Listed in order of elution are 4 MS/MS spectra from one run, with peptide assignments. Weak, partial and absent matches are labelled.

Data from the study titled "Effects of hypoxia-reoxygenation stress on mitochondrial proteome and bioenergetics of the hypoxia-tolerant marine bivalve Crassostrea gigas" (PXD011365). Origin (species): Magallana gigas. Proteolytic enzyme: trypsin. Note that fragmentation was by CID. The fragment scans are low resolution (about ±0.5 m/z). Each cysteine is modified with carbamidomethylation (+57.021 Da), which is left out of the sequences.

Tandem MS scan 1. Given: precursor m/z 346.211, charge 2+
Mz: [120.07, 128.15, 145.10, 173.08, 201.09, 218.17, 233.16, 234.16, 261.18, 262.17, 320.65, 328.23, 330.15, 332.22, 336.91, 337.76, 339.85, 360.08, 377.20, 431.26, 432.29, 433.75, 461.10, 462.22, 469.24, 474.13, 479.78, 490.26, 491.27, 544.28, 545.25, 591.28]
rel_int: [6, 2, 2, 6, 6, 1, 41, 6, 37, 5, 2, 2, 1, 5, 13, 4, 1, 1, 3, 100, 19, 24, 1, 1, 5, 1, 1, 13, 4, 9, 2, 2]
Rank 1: FILGGGK
Reliability: 40%
Close rivals: none
Measured neutral mass: 690.407 Da
Fragment assignments: 431.26 is y5+ | 233.16 is a2+ | 261.18 is y3+ or b2+ | 432.29 is y5+ isotope | 336.91 is precursor-H2O++ | 544.28 is y6+

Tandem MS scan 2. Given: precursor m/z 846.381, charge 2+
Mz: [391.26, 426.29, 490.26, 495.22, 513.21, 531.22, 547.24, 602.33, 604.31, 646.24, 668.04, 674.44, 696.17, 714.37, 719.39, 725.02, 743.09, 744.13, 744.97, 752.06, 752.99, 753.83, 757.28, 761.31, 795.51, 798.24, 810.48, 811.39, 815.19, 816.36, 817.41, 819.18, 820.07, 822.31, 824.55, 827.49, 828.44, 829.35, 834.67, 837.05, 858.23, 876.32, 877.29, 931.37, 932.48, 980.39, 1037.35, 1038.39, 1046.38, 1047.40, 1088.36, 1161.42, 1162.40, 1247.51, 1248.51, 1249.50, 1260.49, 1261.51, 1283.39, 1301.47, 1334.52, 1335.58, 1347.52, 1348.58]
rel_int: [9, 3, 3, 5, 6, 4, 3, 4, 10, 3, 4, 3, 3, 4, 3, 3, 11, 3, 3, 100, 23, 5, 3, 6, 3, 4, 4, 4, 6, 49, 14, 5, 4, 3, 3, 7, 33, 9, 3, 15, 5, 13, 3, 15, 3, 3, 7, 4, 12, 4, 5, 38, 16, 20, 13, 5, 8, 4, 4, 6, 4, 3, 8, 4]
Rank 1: not identified
Measured neutral mass: 1690.747 Da

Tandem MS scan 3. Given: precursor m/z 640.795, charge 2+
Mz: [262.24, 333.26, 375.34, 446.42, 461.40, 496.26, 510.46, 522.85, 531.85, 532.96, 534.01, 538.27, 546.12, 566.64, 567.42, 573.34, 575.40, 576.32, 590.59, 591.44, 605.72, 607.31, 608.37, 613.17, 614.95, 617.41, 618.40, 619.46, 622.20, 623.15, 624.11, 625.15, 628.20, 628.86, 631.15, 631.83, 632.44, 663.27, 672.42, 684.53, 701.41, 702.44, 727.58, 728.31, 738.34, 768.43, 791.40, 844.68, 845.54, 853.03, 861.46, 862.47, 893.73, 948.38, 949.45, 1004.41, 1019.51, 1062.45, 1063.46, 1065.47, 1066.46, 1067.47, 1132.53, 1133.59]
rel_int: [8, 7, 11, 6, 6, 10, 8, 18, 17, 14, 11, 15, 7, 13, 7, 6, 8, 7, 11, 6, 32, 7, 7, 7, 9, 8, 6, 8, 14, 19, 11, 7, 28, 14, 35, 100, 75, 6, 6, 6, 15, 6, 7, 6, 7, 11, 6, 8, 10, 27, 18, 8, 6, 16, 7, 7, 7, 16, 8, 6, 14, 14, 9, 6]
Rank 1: FANSCYYISR
Reliability: 90%
Close rivals: none
Explained intensity: 33%
Measured neutral mass: 1279.575 Da
Fragment assignments: 631.83 is precursor-H2O++ | 861.46 is y6+ | 522.85 is y8-H2O++ | 531.85 is y8++ | 1062.45 is y8+ | 948.38 is y7+ | 701.41 is y5+ | 538.27 is y4+ | 375.34 is y3+ | 862.47 is y6+ isotope | 262.24 is y2+ | 1063.46 is y8+ isotope | 333.26 is b3+ | 949.45 is y7+ isotope | 1019.51 is b8+ | 702.44 is y5+ isotope

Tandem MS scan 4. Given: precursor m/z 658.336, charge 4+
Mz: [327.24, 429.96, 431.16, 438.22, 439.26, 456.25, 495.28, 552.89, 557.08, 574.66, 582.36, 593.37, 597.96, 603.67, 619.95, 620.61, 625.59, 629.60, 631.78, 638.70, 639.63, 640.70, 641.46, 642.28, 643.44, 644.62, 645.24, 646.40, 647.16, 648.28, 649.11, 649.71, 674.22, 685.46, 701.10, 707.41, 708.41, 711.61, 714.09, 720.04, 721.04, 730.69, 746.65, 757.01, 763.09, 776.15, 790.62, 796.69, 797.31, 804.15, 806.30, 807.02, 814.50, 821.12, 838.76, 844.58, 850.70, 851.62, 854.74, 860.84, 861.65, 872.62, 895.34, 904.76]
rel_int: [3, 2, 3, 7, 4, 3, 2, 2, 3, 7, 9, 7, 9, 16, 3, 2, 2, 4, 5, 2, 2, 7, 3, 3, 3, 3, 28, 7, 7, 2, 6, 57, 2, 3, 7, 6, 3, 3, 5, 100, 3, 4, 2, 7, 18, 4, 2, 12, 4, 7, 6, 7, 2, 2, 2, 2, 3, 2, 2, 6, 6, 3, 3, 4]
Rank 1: no reliable match
Measured neutral mass: 2629.315 Da